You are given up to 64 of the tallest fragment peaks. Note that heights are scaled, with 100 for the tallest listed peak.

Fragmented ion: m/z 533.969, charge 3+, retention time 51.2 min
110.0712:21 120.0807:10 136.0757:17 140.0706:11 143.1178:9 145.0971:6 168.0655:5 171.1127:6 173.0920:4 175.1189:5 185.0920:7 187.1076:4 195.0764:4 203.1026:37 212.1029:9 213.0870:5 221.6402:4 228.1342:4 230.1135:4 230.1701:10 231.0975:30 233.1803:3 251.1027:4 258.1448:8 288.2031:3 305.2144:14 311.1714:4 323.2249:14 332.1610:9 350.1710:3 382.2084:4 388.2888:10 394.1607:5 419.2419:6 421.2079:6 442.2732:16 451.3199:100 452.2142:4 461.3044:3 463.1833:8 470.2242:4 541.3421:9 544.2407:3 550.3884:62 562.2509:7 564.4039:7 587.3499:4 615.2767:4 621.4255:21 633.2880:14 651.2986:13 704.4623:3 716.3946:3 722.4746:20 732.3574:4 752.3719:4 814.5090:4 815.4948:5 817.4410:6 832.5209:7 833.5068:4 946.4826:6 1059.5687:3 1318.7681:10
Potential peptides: {"TEYSVAVQTAVK[TMTpro]": "99%"}
Formula: C65[13C]7H119N15[15N]2O23
Monoisotopic mass: 1598.8840 Da
Intensity explained: 67%
Cleavages seen: 7 of 11
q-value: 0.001
Organism: Rattus norvegicus
Order not shown by the fragments: T1-E2, S4-A6, V7-Q8
Ion assignments: {"451.3199": "y1", "550.3884": "y2", "203.1026": "a2", "231.0975": "b2", "621.4255": "y3", "722.4746": "y4", "136.0757": "Y immonium", "305.2144": "cleaved tag", "633.2880": "b6-18", "651.2986": "b6", "212.1029": "internal QT-18", "143.1178": "internal VA-28", "332.1610": "internal YSV-18", "258.1448": "internal SVA", "463.1833": "b4-18", "832.5209": "y5-18", "562.2509": "b5-18", "171.1127": "internal VA", "421.2079": "internal YSVA", "145.0971": "internal TA-28", "394.1607": "b3", "213.0870": "b2-18", "187.1076": "internal SV", "173.0920": "internal TA", "833.5068": "y5-17", "251.1027": "internal YS", "230.1135": "internal QT", "732.3574": "b7-18", "228.1342": "internal VQ", "350.1710": "internal YSV", "704.4623": "y4-18"}

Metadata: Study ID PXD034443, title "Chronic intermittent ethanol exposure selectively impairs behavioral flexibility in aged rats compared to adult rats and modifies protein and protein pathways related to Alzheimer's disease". The sample is from Rattus norvegicus. The sample: material: hippocampus; time: young adult (8 weeks old at start); tmt mix: ethanol gavage and water gavage rats; fraction: 17. Cleavage enzyme: trypsin. MS used: Q Exactive HF.